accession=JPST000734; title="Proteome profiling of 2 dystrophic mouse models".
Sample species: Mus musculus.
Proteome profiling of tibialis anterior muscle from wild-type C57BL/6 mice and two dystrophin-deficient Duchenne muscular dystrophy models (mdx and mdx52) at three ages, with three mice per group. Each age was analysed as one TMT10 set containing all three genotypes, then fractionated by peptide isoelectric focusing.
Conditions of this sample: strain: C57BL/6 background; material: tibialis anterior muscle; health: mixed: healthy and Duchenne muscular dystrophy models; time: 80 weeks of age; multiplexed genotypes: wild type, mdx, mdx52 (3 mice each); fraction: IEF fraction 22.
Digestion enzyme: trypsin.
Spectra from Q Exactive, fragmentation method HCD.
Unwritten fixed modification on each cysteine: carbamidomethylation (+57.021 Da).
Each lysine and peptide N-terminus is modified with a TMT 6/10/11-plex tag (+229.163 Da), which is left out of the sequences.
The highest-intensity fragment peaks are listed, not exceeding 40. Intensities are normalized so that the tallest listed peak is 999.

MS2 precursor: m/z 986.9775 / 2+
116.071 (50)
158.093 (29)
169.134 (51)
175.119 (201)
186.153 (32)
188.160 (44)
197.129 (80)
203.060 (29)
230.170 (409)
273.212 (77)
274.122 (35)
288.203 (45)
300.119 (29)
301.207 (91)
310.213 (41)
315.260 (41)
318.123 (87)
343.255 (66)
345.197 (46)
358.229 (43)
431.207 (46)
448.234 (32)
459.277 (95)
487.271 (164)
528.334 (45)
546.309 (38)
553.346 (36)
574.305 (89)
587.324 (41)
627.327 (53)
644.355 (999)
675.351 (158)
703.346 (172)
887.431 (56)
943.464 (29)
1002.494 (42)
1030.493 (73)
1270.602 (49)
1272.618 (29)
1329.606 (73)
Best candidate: AGESEPSE(me)PSDPVLCR [good, 90%]
Modified residues: methylation on E8; Chemical formula: C79[13C]4H134N21[15N]O31S; Error: -0.3 ppm; Bonds covered: 10 of 15; Protein: Titin (Ttn, A2ASS6); Residues: 15852-15867
Peaks accounted for:
y1	175.12
y3	448.23
y5	644.36
y8	943.46
y11	1270.60
b1	301.21
b2	358.23
b3	487.27
b4	574.31
b5	703.35
b7	887.43
b8	1030.49
b11	1329.61
y1-NH3	158.09
y2-NH3	318.12
y3-NH3	431.21
y5-NH3	627.33
a1	273.21
a3	459.28
a4	546.31
a5	675.35
a8	1002.49
internal-PV-CO	169.13
internal-PV	197.13
internal-LC	274.12
internal-PSD	300.12
internal-PVL	310.21
whole tag	230.17